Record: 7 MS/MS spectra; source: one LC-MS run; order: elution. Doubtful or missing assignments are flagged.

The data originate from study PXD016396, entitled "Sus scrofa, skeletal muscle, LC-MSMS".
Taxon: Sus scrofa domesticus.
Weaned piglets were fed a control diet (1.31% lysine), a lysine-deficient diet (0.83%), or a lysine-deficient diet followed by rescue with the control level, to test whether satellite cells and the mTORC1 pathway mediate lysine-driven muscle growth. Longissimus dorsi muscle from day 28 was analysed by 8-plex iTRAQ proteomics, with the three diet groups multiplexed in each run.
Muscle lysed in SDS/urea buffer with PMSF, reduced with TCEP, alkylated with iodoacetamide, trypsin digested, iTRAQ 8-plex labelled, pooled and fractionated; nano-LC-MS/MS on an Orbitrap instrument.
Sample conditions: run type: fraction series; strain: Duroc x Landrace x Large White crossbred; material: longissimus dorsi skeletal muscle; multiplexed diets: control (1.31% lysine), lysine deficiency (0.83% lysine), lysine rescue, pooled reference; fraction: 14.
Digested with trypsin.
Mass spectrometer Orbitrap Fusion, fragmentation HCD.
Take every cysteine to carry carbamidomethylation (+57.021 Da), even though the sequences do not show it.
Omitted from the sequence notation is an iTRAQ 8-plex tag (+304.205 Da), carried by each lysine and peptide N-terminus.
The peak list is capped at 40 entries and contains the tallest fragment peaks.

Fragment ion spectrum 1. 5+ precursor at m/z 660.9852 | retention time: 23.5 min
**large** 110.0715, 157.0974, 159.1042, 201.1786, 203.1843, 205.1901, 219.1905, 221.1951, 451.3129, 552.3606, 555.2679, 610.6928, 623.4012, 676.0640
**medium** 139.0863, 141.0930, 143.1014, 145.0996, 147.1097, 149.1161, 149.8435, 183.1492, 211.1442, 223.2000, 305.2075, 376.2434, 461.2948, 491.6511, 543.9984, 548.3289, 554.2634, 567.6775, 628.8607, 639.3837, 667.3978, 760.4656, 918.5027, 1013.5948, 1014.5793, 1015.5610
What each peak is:
110.0715  Imm-H
305.2075  tag ion
451.3129  y1
543.9984  b6^3
552.3606  y2
567.6775  b7^3
610.6928  b8^3
623.4012  y3
628.8607  y9^2
1013.5948  b10-H2O^2
Interpretation: KKGHHEAELTPLAQSHATK picked at isotope +1
Probability correct: 85%
Not ruled out: none
Bonds covered: 7 of 18
Residues whose order the peaks leave open: K1-E6, L9-T10, P11-H16

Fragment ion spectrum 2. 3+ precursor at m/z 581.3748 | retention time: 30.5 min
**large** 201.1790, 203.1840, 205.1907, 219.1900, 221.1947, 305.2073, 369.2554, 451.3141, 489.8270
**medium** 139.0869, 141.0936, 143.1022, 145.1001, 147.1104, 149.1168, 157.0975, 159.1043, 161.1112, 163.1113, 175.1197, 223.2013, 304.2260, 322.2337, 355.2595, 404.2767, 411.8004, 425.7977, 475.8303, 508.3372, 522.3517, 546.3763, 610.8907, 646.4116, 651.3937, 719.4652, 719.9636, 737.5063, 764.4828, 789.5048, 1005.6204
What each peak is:
369.2554  b1^2
425.7977  b2^2
451.3141  y1
489.8270  b3^2
522.3517  y2
546.3763  b4^2
610.8907  b5^2
646.4116  b6^2
651.3937  y3
737.5063  b1
764.4828  y4
1005.6204  y6
Interpretation: KIQLEAK
Probability correct: 99%
Not ruled out: none
Bonds covered: 6 of 6
Residues whose order the peaks leave open: none

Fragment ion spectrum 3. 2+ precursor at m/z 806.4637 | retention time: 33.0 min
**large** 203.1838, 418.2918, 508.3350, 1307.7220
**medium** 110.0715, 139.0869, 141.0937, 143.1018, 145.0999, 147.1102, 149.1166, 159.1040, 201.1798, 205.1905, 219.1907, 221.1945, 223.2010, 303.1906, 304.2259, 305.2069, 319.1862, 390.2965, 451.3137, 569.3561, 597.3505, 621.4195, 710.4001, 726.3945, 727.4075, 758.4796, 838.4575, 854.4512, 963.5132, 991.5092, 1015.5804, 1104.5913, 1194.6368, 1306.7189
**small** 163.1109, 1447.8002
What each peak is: none made
Interpretation: no confident match

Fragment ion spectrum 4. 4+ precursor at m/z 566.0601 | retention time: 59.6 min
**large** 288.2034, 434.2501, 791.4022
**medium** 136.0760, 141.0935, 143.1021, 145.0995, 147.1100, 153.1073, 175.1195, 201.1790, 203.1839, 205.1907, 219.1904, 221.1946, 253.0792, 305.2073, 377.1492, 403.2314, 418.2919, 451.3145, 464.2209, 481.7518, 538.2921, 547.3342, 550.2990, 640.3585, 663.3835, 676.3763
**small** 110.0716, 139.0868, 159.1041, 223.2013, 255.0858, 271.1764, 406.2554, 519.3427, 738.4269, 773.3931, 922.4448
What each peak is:
175.1195  y1
271.1764  y2-NH3
288.2034  y2
403.2314  y3
406.2554  a1
434.2501  b1
519.3427  a2
547.3342  b2
550.2990  y4
663.3835  y5
676.3763  b3
773.3931  b4-H2O
791.4022  b4
922.4448  b5
Interpretation: ELEDMNQKLFDLR picked at isotope +2
Probability correct: 95%
Not ruled out: none
Bonds covered: 10 of 12
Residues whose order the peaks leave open: N6-K8

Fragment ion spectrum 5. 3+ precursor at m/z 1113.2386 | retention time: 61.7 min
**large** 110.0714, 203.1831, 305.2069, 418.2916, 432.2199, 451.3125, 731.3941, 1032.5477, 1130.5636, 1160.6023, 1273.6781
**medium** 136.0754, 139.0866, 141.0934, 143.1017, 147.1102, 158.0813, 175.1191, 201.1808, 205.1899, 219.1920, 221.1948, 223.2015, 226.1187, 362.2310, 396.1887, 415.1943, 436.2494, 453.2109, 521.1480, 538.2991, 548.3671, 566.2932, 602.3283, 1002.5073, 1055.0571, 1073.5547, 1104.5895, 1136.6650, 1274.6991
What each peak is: none made
Interpretation: unidentified

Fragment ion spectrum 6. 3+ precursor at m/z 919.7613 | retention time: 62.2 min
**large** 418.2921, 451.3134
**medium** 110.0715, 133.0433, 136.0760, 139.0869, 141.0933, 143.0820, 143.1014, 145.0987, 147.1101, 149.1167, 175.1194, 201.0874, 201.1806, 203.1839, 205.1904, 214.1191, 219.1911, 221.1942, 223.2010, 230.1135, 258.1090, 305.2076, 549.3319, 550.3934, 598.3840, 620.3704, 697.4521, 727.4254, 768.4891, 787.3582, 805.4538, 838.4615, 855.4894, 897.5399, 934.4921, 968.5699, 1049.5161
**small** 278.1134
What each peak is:
110.0715  Imm-H
133.0433  Imm-C(cam)
136.0760  Imm-Y
175.1194  y1
787.3582  y12^2
Interpretation: YSDPGPVYDCLVWHDGETWR picked at isotope +1
Probability correct: 55%
Not ruled out: none

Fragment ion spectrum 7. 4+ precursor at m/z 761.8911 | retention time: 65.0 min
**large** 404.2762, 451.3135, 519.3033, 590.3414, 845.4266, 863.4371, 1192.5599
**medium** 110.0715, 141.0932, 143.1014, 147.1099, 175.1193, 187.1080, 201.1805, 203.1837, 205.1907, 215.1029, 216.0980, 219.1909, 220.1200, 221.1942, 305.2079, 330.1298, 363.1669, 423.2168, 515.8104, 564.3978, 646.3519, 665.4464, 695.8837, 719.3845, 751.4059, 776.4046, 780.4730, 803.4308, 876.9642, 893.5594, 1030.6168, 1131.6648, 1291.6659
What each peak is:
110.0715  Imm-H
187.1080  int SV
215.1029  int VD
216.0980  int SQ
330.1298  int VDD
363.1669  int FSQ
404.2762  b1
451.3135  y1
515.8104  y6^2
519.3033  b2
564.3978  y2
590.3414  b3
646.3519  y8^2
665.4464  y3
695.8837  y9^2
719.3845  b4
751.4059  y10-NH3^2
776.4046  b5
780.4730  y4
803.4308  y11^2
845.4266  b6-H2O
863.4371  b6
876.9642  y12^2
893.5594  y5
1030.6168  y6
1131.6648  y7
1192.5599  b9
Interpretation: VN[Deamidated]AEGSVDDVFSQVCTHLDTLK picked at isotope +1
Probability correct: 90%
Not ruled out: none
Bonds covered: 18 of 21
Residues whose order the peaks leave open: V7-D9, S12-Q13